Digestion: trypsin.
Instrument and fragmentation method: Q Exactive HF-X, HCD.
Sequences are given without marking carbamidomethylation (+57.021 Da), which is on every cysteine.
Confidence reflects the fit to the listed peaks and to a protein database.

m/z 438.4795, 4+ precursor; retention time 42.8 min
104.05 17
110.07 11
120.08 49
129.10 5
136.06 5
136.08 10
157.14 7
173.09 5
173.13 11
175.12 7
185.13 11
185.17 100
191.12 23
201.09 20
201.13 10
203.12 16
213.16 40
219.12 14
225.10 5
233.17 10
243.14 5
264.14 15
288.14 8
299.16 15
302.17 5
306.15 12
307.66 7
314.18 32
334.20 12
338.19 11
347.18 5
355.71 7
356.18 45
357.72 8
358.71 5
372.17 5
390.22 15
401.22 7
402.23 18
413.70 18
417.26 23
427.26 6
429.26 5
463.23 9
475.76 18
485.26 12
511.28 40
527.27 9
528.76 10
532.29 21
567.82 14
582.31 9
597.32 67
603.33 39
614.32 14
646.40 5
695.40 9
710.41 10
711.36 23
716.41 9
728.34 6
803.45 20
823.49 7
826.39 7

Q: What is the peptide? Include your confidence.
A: {"LSHFPIMVDPSHGTGR": "confident, 99%"}

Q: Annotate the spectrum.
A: 120.08 = Imm-F | 356.18 = y7^2 | 711.36 = y7 | 413.70 = y8^2 | 104.05 = Imm-M | 264.14 = y5^2 | 390.22 = y4 | 485.26 = b4 | 110.07 = Imm-H | 173.13 = a2 | 338.19 = b3 | 528.76 = y10^2 | 201.13 = b2 | 463.23 = y9^2 | 582.31 = b5 | 695.40 = b6 | 527.27 = y5 | 826.39 = y8 | 307.66 = y6^2 | 175.12 = y1 | 372.17 = internal SHF | 347.18 = y7-H2O^2

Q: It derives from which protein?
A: 3-deoxy-7-phosphoheptulonate synthase (aroF, A0AAW8R6B0, Carnobacterium divergens), residues 261 to 276; it is shared, with other genes numbering 1.

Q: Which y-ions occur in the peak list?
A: y1, y4, y5, y6, y7, y8, y9 and y10.